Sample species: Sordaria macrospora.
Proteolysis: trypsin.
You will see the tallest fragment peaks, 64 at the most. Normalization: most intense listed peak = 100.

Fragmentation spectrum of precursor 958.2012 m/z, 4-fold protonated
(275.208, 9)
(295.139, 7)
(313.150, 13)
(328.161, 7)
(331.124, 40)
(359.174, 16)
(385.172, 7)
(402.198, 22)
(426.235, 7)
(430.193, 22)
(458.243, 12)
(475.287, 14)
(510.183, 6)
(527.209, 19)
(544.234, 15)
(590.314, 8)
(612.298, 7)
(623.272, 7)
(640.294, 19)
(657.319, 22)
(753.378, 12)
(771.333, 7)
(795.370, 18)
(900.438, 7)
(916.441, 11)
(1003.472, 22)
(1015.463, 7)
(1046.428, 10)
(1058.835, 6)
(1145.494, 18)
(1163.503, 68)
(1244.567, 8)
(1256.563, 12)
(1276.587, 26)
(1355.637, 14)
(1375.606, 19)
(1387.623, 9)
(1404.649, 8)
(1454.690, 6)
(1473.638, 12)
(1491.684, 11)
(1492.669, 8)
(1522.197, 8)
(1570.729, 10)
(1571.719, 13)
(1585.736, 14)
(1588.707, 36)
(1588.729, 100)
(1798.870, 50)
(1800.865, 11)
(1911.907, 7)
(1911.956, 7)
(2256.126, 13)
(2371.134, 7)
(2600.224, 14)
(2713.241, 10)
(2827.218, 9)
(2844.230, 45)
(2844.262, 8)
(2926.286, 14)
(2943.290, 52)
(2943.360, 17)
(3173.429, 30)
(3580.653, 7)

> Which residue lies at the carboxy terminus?
Residue: lysine (K).

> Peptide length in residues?
Residue count: 33.

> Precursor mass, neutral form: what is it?
3828.776 Da [(m/z − 1.00728) × 4].

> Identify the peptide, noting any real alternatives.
{"TDNVNIMVVDENDDSKELPLPSQIC(cam)SYYDAEKK": "near certain"}

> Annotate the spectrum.
1588.729 is y13+, 1163.503 is y9+, 1798.870 is y15+, 331.124 is b3+, 1276.587 is y10+, 1003.472 is y8+, 430.193 is b4+, 402.198 is a4+, 657.319 is b6+, 640.294 is b6-NH3+, 527.209 is b5-NH3+, 1145.494 is y9-H2O+, 2943.360 is y25+, 359.174 is internal NIM, 544.234 is b5+, 2600.224 is y22+, 475.287 is y4+, 313.150 is internal PSQ, 2256.126 is y19+, 753.378 is y6+, 458.243 is internal VNIM, 916.441 is y7+, 1491.684 is y12+, 1570.729 is y13-H2O+, 275.208 is y2+, 1387.623 is y11-NH3+, 590.314 is y5+, 1404.649 is y11+, 2844.262 is y24+, 295.139 is internal PSQ-H2O, 2371.134 is y20+, 1911.956 is y16+, 771.333 is b7-NH3+, 328.161 is internal NVN, 426.235 is internal LPSQ

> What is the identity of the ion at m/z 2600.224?
Identity of m/z 2600.224: y22+ - the last 22 residues (NDDSKELPLPSQICSYYDAEKK), charge 1+.

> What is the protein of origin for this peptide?
Adenylyl cyclase-associated protein (SMACR_01847, A0A8S9A8E0), residues 480 to 512.

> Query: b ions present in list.
b3, b4, b5 and b6.